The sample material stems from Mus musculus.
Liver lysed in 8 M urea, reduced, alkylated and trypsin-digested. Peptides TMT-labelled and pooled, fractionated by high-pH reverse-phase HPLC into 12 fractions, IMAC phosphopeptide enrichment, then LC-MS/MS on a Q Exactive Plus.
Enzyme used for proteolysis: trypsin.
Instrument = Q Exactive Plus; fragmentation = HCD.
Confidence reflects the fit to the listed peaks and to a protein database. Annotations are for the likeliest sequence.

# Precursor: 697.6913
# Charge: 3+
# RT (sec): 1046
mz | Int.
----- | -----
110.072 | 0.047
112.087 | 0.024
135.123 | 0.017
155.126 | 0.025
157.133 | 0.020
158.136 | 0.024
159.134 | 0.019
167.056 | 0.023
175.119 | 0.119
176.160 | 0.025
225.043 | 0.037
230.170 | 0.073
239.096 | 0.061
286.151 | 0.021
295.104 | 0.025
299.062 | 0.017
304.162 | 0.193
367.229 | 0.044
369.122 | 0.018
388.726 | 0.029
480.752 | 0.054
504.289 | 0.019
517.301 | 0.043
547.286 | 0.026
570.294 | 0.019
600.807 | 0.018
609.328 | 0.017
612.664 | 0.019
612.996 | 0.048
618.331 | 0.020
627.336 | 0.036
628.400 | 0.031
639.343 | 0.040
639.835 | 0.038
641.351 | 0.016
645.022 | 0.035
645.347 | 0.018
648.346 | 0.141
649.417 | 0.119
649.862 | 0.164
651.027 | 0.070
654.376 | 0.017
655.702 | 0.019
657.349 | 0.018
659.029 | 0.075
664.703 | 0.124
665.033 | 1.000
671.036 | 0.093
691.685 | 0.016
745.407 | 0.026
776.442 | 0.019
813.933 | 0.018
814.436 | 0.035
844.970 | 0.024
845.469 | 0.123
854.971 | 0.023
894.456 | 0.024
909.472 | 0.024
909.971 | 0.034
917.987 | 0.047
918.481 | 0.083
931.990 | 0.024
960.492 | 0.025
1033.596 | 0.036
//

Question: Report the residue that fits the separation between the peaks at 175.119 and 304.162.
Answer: That is a gap of 129.043, so it matches glutamate (E) (residue mass 129.043).

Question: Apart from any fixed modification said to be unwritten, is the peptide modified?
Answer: Affirmative: a TMT 6/10/11-plex tag on the N-terminus, a TMT 6/10/11-plex tag on K4, phosphorylation on S6 and a TMT 6/10/11-plex tag on K8.

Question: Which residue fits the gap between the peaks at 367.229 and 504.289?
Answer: The gap amounts to 137.060; the matching residue is histidine (H) at residue mass 137.059.

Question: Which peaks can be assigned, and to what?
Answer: 175.119 y1 +R; 304.162 y2 +E; 776.442 y4 +K[+229.1629]D; 388.726 y4²⁺; 367.229 b1 +[+229.1629]-H; 504.289 b2 +H; 1033.596 b5 +GK[+229.1629]D; 517.301 b5²⁺; 600.807 b6²⁺ +S[+79.9663]; 894.456 b9²⁺ +DK[+229.1629]D; 286.151 y2-H2O; 960.492 y6-H3PO4; 480.752 y6-H3PO4²⁺; 745.407 y9-H3PO4²⁺; 813.933 y10-H3PO4²⁺; 609.328 b7-H3PO4²⁺; 845.469 b9-H3PO4²⁺; 665.033 parent-H3PO4³⁺; 691.685 parent-H2O³⁺; 110.072 imm. H; 112.087 imm. R-NH3; 230.170 whole tag

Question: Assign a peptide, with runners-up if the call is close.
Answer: [+229.1629]-HHGK[+229.1629]DS[+79.9663]DK[+229.1629]DER [very strong, 99%]

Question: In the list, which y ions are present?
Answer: y1, y2 and y4.

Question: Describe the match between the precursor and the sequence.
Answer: The calculated value is m/z 697.6911, and the resulting error is +0.3 ppm.